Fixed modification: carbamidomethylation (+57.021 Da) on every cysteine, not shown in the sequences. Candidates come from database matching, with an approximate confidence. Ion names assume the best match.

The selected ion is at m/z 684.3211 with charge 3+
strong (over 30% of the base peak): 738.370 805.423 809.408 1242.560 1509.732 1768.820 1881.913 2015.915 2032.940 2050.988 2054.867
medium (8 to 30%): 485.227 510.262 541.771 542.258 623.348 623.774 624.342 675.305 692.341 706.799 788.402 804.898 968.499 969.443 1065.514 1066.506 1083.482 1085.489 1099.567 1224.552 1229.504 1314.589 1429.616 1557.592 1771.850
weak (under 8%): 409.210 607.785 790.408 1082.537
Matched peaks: y3 +FSR at 409.210, y4 +T at 510.262, y5 +L at 623.348, y6 +D at 738.370, y7 +A at 809.408, y8 +C at 969.443, y8 2+ at 485.227, y9 +N at 1083.482, y10 2+ +Y at 623.774, b8 at 692.341, b9 +L at 805.423, b10 +Y at 968.499, b11 +N at 1082.537, b11 2+ at 541.771, b12 +C at 1242.560, y10-NH3 at 1229.504, b8-NH3 at 675.305, b9-NH3 at 788.402, b11-NH3 at 1065.514, b12-H2O at 1224.552
Match: QIAHGGGALYNCADLTFSR - 0.90
PTMs: only the fixed ones; Chemical formula: C88H135N27O28S; Calculated monoisotopic mass: 2049.9691 Da; Mass error: -13.4 ppm; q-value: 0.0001; Peptide ends: one end was not made by the enzyme; Order not shown by the fragments: Q1-A8, F17-R19

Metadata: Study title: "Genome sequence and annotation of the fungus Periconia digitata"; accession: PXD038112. The specimen is from Periconia digitata. enzyme=trypsin. Run on timsTOF Pro.